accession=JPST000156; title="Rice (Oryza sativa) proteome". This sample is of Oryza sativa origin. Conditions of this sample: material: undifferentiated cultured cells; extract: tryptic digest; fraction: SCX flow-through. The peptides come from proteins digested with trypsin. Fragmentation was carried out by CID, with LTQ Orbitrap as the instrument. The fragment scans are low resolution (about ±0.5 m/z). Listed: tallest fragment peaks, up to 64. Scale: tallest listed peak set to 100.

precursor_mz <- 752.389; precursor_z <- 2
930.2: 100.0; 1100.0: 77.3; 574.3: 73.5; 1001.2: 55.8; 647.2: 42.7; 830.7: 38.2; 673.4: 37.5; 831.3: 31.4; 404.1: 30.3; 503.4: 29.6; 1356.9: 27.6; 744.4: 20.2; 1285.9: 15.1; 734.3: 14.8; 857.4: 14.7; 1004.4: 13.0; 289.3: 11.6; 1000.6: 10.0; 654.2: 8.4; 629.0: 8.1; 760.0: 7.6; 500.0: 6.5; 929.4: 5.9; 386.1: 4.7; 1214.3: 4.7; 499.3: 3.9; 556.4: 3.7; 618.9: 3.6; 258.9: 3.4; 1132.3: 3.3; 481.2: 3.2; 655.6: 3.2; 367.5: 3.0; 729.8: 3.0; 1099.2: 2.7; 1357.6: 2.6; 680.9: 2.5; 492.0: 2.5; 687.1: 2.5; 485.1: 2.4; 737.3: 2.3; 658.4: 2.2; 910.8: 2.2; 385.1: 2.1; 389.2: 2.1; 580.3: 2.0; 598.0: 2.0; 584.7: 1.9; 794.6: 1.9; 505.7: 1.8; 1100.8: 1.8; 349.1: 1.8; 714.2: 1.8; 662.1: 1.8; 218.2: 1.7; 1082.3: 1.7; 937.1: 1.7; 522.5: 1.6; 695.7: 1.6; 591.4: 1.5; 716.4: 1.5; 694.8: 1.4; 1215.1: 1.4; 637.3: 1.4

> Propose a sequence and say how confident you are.
[Acetyl]-AEEQFLAVAVDAAK (0.99)

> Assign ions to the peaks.
| m/z | ion |
|---|---|
| 218.2 | y2 |
| 289.3 | y3 |
| 386.1 | y4-H2O |
| 404.1 | y4 |
| 485.1 | y5-H2O |
| 500.0 | b4 |
| 556.4 | y6-H2O |
| 574.3 | y6 |
| 629.0 | b5-H2O |
| 647.2 | b5 |
| 673.4 | y7 |
| 744.4 | y8 |
| 831.3 | b7 |
| 857.4 | y9 |
| 930.2 | b8 |
| 1001.2 | b9 |
| 1004.4 | y10 |
| 1357.6 | b13 |

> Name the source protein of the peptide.
Inositol-1-monophosphatase (LOC_Os03g39000, Q10HI4), residues 2 to 15; the same sequence is also encoded elsewhere (other genes: 1).